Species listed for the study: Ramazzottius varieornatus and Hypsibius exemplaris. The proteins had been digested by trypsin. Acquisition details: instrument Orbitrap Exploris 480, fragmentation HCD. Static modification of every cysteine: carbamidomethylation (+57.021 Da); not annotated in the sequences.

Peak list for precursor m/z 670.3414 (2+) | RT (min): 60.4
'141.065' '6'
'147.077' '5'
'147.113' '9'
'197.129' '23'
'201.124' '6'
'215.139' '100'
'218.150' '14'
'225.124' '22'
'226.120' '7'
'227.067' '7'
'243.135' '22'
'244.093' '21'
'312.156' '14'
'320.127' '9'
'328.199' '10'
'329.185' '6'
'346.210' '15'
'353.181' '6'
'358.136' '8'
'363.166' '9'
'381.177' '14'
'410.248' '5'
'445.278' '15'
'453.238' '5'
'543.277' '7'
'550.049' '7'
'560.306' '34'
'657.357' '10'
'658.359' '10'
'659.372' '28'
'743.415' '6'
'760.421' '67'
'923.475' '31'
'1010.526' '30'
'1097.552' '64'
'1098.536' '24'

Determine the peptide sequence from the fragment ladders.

Precursor neutral mass is 1338.668 Da (m/z 670.3414, charge state 2+).

y series from the C-terminal end, starting value H2O + H+ (19.018):
y1 147.113: +128.095 = K
y2 218.150: +71.037 = A
y3 346.210: +128.060 = Q
y4 445.278: +99.068 = V
y5 560.306: +115.028 = D
y6 659.372: +99.066 = V
y7 760.421: +101.049 = T
y9 1010.526: +250.105 = perhaps S + Y (order unknown)
y10 1097.552: +87.026 = S
Beyond the last y ion, up to the whole peptide (MH+): 242.12 = perhaps E + L/I, or K + N (order unknown)

Sequence with mass gaps: (242.12 Da)S(250.105 Da)TVDVQAK.

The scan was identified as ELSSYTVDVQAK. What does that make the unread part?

EL weighs 242.127, for the gap of 242.12.
SY weighs 250.095, for the gap of 250.105.
Calculated mass 1338.667 Da; observed 1338.668 Da.

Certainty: secure
Annotated peaks: a(2) 215.139, y(7) 760.421, y(10) 1097.552, y(5) 560.306, y(9) 1010.526, y(6) 659.372, b(2)-H2O 225.124, b(2) 243.135, y(3) 346.210, y(4) 445.278, y(2) 218.150, b(3)-H2O 312.156, y(3)-H2O 328.199, y(1) 147.113, y(5)-NH3 543.277, y(3)-NH3 329.185, y(2)-NH3 201.124, y(8)-H2O 2+ 453.238